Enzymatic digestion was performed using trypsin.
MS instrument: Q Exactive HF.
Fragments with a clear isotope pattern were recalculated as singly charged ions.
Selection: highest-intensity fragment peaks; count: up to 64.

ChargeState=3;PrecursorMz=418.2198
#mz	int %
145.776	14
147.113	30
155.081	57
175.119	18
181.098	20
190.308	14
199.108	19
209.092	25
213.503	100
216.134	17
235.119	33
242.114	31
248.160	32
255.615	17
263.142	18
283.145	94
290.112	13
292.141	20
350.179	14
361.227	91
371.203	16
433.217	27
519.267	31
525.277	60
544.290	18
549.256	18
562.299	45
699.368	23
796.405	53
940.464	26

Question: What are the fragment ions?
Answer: 147.113 [y1+], 199.108 [b2-NH3+], 216.134 [b2+], 242.114 [int PGS], 248.160 [y2+], 350.179 [y5++], 433.217 [y7-H2O++], 519.267 [y9++], 544.290 [y4-H2O+], 549.256 [int PHWQ], 562.299 [y4+], 699.368 [y5+], 796.405 [y6+], 940.464 [y8+]

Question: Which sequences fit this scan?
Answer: {"SKPGSPHWQTK": 0.99}

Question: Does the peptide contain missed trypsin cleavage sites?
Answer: Zero missed sites.

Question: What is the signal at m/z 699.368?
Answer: m/z 699.368 represents y5+, namely the last 5 residues (HWQTK), charge 1+.

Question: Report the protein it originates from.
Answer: Mediator of RNA polymerase II transcription subunit 17 (MED17, Q9NVC6), residues 284 to 294.